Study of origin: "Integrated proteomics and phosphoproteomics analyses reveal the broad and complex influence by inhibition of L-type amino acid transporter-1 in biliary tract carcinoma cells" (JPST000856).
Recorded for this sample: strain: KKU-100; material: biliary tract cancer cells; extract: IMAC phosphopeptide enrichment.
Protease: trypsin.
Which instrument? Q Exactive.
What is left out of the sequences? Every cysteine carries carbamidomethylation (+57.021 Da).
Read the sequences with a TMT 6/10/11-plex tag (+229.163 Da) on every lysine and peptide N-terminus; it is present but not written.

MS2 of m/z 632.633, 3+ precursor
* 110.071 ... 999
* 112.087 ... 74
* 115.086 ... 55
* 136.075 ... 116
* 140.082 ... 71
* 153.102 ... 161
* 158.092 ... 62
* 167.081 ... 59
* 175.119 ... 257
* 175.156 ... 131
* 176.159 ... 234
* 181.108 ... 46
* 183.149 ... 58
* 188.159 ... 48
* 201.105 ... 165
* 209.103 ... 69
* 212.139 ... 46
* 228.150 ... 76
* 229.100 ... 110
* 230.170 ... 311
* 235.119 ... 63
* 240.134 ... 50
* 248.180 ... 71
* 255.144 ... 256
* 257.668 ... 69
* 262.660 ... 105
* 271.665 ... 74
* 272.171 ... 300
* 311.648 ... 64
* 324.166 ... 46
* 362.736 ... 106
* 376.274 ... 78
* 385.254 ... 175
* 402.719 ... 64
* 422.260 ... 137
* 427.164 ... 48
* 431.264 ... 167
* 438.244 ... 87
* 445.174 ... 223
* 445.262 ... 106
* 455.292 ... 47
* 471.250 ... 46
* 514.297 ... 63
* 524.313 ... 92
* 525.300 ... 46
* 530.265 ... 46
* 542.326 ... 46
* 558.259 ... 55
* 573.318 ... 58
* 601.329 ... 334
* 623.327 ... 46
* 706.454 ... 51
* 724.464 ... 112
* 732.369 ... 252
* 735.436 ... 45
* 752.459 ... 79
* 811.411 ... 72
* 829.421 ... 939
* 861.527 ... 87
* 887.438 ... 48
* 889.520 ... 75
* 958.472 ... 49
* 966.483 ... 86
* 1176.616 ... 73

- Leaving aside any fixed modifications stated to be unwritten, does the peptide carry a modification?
  Yes. Reportable: phosphorylation on S1 and phosphorylation on S3.

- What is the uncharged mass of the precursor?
  The calculation (m/z − 1.00728) × 3 returns 1894.877 Da.

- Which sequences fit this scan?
    S[Phospho]RS[Phospho]PLHPMSEIPR [99%]

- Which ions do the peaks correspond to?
  y1 (175.119) | y2 (272.171) | y3 (385.254) | y4 (514.297) | y5 (601.329) | y6 (732.369) | y7 (829.421) | y8 (966.483) | y10 (1176.616) | y1-NH3 (158.092) | y2-NH3 (255.144) | y7-H2O (811.411) | y11-H3PO4++ (623.327) | b2-H3PO4 (455.292) | b2-H3PO4++ (228.150) | b3-H3PO4++ (311.648) | int PM-CO (201.105) | int PM (229.100) | int HP (235.119) | int PMSE (445.174) | int PMSEI (558.259) | H immonium (110.071) | R-NH3 immonium (112.087) | tag ion (230.170)

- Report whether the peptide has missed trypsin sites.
  Uncut after R2; total 1.

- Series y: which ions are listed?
  y1, y2, y3, y4, y5, y6, y7, y8 and y10.

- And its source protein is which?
  E3 ubiquitin-protein ligase RLIM (RLIM, Q9NVW2), residues 228 to 240.